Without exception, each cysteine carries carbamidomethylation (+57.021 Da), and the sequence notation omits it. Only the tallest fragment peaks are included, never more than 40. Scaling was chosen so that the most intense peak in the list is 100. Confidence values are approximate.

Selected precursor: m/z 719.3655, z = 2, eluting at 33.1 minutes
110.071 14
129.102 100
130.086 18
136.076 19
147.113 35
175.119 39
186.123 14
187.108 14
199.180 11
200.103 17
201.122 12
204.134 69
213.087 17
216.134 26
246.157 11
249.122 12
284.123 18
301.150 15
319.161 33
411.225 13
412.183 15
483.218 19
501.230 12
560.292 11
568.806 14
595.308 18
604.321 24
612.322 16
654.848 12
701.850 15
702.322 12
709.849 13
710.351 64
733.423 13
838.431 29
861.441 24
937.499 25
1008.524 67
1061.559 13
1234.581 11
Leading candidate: ETAQAVKDYLDGK (prob. 99%)
Modifications: none
Error: +1.2 ppm
Share of listed intensity explained: 59%
Neutral mass: 1436.716 Da
Peak labels:
129.10 → y1-H2O
204.13 → y2
147.11 → y1
319.16 → y3
838.43 → y7
937.50 → y8
604.32 → y11++
136.08 → imm. Y
483.22 → b5-H2O
595.31 → y5
130.09 → y1-NH3
284.12 → b3-H2O
213.09 → b2-H2O
200.10 → AQ internal
301.15 → y3-H2O
412.18 → b4-H2O
187.11 → y2-NH3
186.12 → y2-H2O
568.81 → y10++
654.85 → y12++
501.23 → b5
560.29 → b10++

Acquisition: The proteins underwent trypsin digestion.